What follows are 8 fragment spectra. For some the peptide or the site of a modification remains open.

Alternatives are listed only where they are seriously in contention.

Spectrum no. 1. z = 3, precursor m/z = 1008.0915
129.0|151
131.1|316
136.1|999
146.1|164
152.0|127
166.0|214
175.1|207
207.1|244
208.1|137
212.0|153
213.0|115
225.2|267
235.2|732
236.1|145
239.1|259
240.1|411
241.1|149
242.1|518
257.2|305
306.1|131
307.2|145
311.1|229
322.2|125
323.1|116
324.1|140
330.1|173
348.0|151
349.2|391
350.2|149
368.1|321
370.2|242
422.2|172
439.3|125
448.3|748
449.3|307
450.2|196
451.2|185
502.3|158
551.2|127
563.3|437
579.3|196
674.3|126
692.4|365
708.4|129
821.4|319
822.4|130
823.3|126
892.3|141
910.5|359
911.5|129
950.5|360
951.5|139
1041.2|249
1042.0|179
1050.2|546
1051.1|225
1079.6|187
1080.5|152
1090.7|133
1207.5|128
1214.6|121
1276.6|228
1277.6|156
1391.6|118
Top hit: unassigned

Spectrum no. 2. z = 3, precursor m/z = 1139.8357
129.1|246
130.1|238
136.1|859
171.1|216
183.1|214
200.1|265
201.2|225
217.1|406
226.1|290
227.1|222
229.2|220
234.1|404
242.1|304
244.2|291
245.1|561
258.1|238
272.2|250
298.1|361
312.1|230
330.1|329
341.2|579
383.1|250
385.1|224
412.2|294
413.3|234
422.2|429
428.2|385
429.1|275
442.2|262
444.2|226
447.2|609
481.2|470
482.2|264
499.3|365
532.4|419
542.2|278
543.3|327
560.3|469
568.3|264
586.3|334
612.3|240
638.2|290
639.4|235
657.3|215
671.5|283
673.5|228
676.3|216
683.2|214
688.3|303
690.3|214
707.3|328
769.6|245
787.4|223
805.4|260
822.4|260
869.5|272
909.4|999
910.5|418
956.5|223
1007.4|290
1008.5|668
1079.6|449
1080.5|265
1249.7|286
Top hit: no confident match

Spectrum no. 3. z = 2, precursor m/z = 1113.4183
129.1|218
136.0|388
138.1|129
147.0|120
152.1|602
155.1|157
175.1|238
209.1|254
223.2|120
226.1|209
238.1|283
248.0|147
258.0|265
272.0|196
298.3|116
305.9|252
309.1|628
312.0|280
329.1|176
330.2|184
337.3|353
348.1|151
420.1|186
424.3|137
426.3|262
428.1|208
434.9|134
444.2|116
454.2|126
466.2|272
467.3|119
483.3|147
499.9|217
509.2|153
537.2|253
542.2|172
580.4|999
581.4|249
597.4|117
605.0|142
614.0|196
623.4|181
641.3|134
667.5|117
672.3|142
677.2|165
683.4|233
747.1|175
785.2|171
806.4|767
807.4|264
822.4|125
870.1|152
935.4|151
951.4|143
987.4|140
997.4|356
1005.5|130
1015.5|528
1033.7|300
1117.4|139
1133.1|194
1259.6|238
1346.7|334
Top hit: EPGAEAES(ph)GSES(ph)EPEPGPGPR, probability 40%; alternatively EPGAEAESGS(ph)ES(ph)EPEPGPGPR, probability 30%; alternatively EPGAEAES(ph)GS(ph)ESEPEPGPGPR, probability 25%
The doubt is over which residue is modified.
Assignments, taking the likeliest candidate:
175.1 → y1
209.1 → b2-H2O
272.0 → y2
329.1 → y3
337.3 → b4-H2O
426.3 → y4
466.2 → b5-H2O
483.3 → y5
537.2 → b6-H2O
580.4 → y6
581.4 → y6 13C
806.4 → y8
807.4 → y8 13C
935.4 → y9

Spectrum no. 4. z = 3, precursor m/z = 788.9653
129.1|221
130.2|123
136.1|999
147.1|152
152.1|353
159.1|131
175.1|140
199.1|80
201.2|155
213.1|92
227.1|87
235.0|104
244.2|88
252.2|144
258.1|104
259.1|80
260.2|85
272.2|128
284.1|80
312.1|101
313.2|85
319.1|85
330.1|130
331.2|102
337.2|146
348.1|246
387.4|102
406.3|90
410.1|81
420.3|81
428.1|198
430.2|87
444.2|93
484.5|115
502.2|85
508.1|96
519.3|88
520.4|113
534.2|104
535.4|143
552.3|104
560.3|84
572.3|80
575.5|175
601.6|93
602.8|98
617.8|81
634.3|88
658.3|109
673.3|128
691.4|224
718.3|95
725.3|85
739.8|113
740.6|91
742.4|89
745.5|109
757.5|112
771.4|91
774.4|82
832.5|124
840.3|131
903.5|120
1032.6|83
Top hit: NHPGS(ph)DT(ph)S(ph)PEAEASSGGGGVALK, probability 99%
Assignments:
129.1 → y1-H2O
147.1 → y1
175.1 → b3++
252.2 → b2
260.2 → y2
406.3 → b4
430.2 → y4
552.3 → y13++
658.3 → y8
718.3 → b13-H3PO4++
745.5 → y9
832.5 → y10
903.5 → y11
1032.6 → y12

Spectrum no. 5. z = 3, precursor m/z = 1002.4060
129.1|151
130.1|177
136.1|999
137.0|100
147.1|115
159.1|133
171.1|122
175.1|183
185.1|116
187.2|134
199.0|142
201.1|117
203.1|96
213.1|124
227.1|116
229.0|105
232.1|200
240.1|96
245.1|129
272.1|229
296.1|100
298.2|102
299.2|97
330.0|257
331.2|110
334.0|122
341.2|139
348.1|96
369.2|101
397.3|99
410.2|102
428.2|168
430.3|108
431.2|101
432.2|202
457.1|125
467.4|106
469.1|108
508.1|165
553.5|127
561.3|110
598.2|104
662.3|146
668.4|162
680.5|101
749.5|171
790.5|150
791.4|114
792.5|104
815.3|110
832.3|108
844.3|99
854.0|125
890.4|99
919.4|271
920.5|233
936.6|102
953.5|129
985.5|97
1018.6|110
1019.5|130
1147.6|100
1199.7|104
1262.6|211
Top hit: unidentified

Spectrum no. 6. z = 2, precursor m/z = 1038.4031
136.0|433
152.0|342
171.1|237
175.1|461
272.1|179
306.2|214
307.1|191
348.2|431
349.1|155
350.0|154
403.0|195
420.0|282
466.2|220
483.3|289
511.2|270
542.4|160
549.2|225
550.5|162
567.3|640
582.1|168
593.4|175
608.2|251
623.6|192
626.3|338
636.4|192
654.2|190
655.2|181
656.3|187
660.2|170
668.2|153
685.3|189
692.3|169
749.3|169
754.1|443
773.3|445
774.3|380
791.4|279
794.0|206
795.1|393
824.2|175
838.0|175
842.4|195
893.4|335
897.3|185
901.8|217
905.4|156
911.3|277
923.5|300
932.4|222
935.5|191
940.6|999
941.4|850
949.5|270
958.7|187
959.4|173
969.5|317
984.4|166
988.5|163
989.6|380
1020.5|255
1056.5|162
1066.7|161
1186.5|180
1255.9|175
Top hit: STANHDSES(ph)PVHS(ph)PSAHR, probability 45%; alternatively STANHDS(ph)ESPVHS(ph)PSAHR, probability 40%
The doubt is over which residue is modified.
Assignments, taking the likeliest candidate:
171.1 → b2-H2O
175.1 → y1
483.3 → a5
511.2 → b5
549.2 → y5-H2O
567.3 → y5
608.2 → b6-H2O
626.3 → b6
636.4 → y6-H3PO4
685.3 → a7
773.3 → y7-H3PO4
824.2 → b8-H2O
842.4 → b8
911.3 → b9-H3PO4
969.5 → y9-H3PO4
989.6 → precursor-H3PO4++

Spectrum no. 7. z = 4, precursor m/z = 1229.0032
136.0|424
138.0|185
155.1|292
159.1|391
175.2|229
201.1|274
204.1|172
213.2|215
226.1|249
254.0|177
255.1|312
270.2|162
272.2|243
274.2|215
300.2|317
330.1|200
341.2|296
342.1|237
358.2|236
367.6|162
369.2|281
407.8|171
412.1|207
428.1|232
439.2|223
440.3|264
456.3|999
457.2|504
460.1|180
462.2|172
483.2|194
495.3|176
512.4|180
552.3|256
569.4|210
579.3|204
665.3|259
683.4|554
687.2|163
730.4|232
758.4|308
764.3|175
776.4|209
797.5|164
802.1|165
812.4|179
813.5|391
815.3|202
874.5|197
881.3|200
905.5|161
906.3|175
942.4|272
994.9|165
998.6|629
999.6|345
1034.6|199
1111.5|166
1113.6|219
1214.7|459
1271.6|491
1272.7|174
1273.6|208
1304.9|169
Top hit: none found

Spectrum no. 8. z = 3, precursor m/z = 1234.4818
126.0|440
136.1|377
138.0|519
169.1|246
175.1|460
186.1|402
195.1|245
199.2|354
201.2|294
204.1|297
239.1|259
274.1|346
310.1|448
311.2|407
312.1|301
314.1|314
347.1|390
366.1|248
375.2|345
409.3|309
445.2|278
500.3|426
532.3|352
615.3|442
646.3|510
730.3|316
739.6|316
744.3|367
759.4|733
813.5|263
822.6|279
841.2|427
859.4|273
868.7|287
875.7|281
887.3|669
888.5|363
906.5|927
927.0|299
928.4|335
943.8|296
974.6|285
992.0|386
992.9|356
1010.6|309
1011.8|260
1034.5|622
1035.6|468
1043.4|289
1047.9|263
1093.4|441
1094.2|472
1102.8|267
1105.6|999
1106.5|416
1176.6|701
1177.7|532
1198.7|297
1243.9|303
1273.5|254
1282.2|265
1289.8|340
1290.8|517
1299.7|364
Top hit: VREDDEDS(ph)DDDGS(ph)DEEIDESLAAQFLNSGNVR, probability 55%; alternatively VREDDEDS(ph)DDDGSDEEIDES(ph)LAAQFLNSGNVR, probability 35%
The doubt is over which residue is modified.
Assignments, taking the likeliest candidate:
175.1 → y1
239.1 → b2-NH3
274.1 → y2
445.2 → y4
500.3 → b4
532.3 → y5
615.3 → b5
646.3 → y6
744.3 → b6
759.4 → y7
859.4 → b7
906.5 → y8
928.4 → b8-H3PO4
1034.5 → y9
1035.6 → y9 13C
1043.4 → b9-H3PO4
1105.6 → y10
1106.5 → y10 13C
1176.6 → y11
1177.7 → y11 13C
1273.5 → b11-H3PO4
1289.8 → y12

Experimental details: Sample organism: Mus musculus. Measurements were performed with Orbitrap Fusion Lumos as the instrument. Fragment tolerance: 0.5 m/z.